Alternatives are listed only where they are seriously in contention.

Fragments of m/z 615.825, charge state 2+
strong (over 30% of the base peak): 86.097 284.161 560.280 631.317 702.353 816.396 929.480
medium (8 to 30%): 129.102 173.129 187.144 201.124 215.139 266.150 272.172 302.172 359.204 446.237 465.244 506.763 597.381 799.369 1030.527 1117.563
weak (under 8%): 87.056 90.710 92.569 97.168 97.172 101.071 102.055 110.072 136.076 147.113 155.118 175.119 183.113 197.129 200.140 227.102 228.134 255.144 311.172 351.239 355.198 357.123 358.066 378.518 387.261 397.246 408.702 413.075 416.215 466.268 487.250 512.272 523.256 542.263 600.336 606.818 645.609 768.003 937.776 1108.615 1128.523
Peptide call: ISTLNAANSSPR
Certainty: 0.99
Could also be: -
Modified residues: none
Monoisotopic mass: 1229.6364 Da
Share of listed intensity explained: 81%
Protein: Titin (clone 1.14, B7Z0I8)
Organism: Drosophila melanogaster
Identified fragments: 175.119 -> y1 | 272.172 -> y2 | 359.204 -> y3 | 446.237 -> y4 | 560.280 -> y5 | 631.317 -> y6 | 702.353 -> y7 | 816.396 -> y8 | 408.702 -> y8 2+ | 929.480 -> y9 | 465.244 -> y9 2+ | 1030.527 -> y10 | 1117.563 -> y11 | 201.124 -> b2 | 302.172 -> b3 | 600.336 -> b6 | 255.144 -> y2-NH3 | 542.263 -> y5-H2O | 799.369 -> y8-NH3 | 506.763 -> y10-H2O 2+ | 183.113 -> b2-H2O | 284.161 -> b3-H2O | 397.246 -> b4-H2O | 512.272 -> b5-NH3 | 173.129 -> a2 | 606.818 -> precursor-H2O 2+ | 187.144 -> TL-CO internal | 197.129 -> TL-H2O internal | 200.140 -> LN-CO internal | 215.139 -> TL internal | 228.134 -> LN internal | 416.215 -> STLN internal | 86.097 -> Imm-L/I | 87.056 -> Imm-N

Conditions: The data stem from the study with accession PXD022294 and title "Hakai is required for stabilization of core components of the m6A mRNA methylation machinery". Taxon: Drosophila melanogaster. Recorded for this sample: strain: S2R+; material: cells; genotype: control knockdown (lacZ dsRNA). The peptides come from proteins digested with trypsin. Setup: Q Exactive Plus, HCD.